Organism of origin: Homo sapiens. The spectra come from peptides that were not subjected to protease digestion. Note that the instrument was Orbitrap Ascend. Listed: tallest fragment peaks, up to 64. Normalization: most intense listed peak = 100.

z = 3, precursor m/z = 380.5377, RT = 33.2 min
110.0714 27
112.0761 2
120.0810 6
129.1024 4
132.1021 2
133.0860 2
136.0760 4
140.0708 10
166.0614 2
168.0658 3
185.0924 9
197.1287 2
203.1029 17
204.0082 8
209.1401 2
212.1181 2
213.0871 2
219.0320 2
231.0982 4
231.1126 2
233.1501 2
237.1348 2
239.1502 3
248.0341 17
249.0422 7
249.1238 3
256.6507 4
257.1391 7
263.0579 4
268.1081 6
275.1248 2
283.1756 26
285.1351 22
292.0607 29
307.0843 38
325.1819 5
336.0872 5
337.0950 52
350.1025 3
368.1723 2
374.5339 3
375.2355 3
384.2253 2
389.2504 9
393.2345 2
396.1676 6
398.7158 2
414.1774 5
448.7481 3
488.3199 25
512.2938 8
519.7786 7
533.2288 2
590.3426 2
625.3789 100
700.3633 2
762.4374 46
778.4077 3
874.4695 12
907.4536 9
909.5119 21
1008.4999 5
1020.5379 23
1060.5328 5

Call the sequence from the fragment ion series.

Taking the precursor at m/z 380.5377 with its charge of 3+, we get a neutral mass of 1138.591 Da.

y-ion ladder, read starting at the C-terminus, from H2O plus a proton (19.018):
y1 132.1021: +113.0843 = L/I
y2 233.1501: +101.0480 = T
y3 389.2504: +156.1003 = R
y4 488.3199: +99.0695 = V
y5 625.3789: +137.0590 = H
y6 762.4374: +137.0585 = H
y7 909.5119: +147.0745 = F
Step from the last y ion to MH+: 230.09 = a gap that could be E + T

The b ions, taken from the N-terminus, build up from a proton (1.007):
b2 231.0982: +230.0909 = a gap that could be E + T, or M + V
b? 907.4536: +676.3554 = unidentified residues
b? 1008.4999: +101.0463 = T
Step from the last b ion to MH+ less water: 113.09 = L/I

These steps get as far as (230.0909 Da)FHHVRTL, leaving the gaps open. Any L could be I.

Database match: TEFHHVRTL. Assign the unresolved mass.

TE weighs 230.090, for the gap of 230.0909.
The peptide's calculated mass is 1138.588 Da.

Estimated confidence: near certain
Fragment annotation:
110.0714 → H immonium
120.0810 → F immonium
132.1021 → y1+
203.1029 → a2+
209.1401 → HV-CO internal
213.0871 → b2-H2O+
231.0982 → b2+
233.1501 → y2+
237.1348 → HV internal
257.1391 → FH-CO internal
275.1248 → HH internal
285.1351 → FH internal
374.5339 → precursor-H2O+++
389.2504 → y3+
393.2345 → HVR internal
396.1676 → EFH-H2O internal
414.1774 → EFH internal
488.3199 → y4+
519.7786 → y8++
625.3789 → y5+
762.4374 → y6+
907.4536 → b7+
909.5119 → y7+
1008.4999 → b8+
1020.5379 → y8-H2O+